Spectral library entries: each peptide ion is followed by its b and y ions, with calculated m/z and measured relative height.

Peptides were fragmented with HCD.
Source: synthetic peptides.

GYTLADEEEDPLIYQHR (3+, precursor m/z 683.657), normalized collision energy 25
175.1190 4 y1
221.0921 24 b2
302.1535 2 y4^2
312.1779 6 y2
322.1397 36 b3
358.6956 2 y5^2
435.2238 4 b4
440.2365 8 y3
463.7640 21 y7^2
506.2609 4 b5
521.2775 6 y8^2
585.7988 5 y9^2
603.2997 30 y4
650.3200 9 y10^2
714.8413 15 y11^2
716.3839 11 y5
772.3548 50 y12^2
807.8734 100 y13^2
829.4679 2 y6
864.4154 34 y14^2
914.9392 31 y15^2
926.5207 23 y7
1041.5476 5 y8
1170.5902 3 y9
1299.6328 1 y10

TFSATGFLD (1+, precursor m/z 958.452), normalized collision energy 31
247.1288 72 y2
249.1234 100 b2
336.1554 47 b3
407.1925 47 b4
508.2402 26 b5
552.2664 41 y5
565.2617 42 b6
712.3301 41 b7

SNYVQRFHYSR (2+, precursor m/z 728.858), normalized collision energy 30
175.1190 100 y1
202.0822 53 b2
262.1510 10 y2
365.1456 58 b3
425.2143 27 y3
464.2140 8 b4
516.7542 18 b8^2
562.2732 34 y4
598.2858 21 b9^2
641.8018 7 b10^2
709.3416 41 y5
748.3737 18 b6
895.4421 8 b7
1032.5010 35 b8
1195.5643 8 b9
1282.5963 28 b10

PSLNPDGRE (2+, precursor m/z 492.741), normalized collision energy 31
148.0604 20 y1
185.0921 39 b2
287.1350 7 y5^2
298.1761 12 b3
344.1565 3 y6^2
361.1830 35 y3
412.2191 24 b4
419.2143 3 b8^2
444.2145 2 y8^2
476.2100 6 y4
509.2718 2 b5
573.2627 100 y5
624.2988 5 b6
687.3057 47 y6
800.3897 42 y7
887.4218 49 y8

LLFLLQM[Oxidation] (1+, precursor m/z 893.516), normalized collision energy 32
166.0532 7 y1
227.1754 43 b2
294.1118 32 y2
374.2438 100 b3
407.1959 19 y3
487.3279 32 b4
520.2800 5 y4
600.4119 4 b5
667.3484 3 y5

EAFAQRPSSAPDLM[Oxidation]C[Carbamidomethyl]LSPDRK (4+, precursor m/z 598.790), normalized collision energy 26
147.1128 1 y1
201.0870 12 b2
258.1505 2 y4^2
301.6665 1 y5^2
303.2139 9 y2
348.1554 2 b3
438.2238 3 y7^2
449.8847 23 y11^3
511.7415 4 y8^2
515.2936 13 y4
563.9360 3 y15^3
568.2836 11 y9^2
602.3256 18 y5
615.9697 39 y16^3
625.7970 4 y10^2
658.6559 81 y17^3
674.3234 60 y11^2
682.3350 100 y18^3
715.4097 6 y6
731.3577 54 y19^3
753.3580 3 y13^2
755.0368 7 y20^3
796.8740 2 y14^2
845.4004 12 y15^2
875.4404 8 y7
939.4297 2 b17^2
1022.4758 1 y8
1045.4695 1 b19^2

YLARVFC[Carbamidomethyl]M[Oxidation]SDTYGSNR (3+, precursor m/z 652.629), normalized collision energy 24
175.1190 5 y1
277.1547 32 b2
289.1619 2 y2
298.6430 10 y5^2
348.1918 2 b3
349.1668 10 y6^2
376.1939 8 y3
433.2154 90 y4
455.7338 18 b7^2
504.2929 8 b4
523.7140 8 y9^2
529.2515 20 b8^2
572.7675 10 b9^2
596.2787 73 y5
603.3613 18 b5
603.7293 20 y10^2
630.2810 35 b10^2
677.2635 8 y11^2
680.8049 32 b11^2
697.3264 62 y6
726.7977 2 y12^2
750.4297 35 b6
804.8483 8 y13^2
812.3533 38 y7
840.3669 100 y14^2
896.9089 20 y15^2
899.3854 38 y8
910.4604 18 b7
1046.4208 8 y9
1057.4957 8 b8
1259.5547 5 b10
1360.6024 8 b11

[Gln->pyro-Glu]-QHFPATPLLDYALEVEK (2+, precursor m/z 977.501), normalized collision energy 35
147.1128 6 y1
249.0982 100 b2
276.1554 7 y2
375.2238 8 y3
396.1666 59 b3
493.2194 6 b4
504.2664 6 y4
564.2565 11 b5
617.3505 7 y5
645.3530 3 y11^2
665.3042 8 b6
688.3876 6 y6
851.4509 7 y7
875.4410 3 b8
966.4778 3 y8
988.5251 3 b9
1079.5619 4 y9
1103.5520 5 b10
1266.6154 3 b11
1289.6987 23 y11
1337.6525 5 b12
1390.7465 5 y12
1461.7836 3 y13
1558.8363 9 y14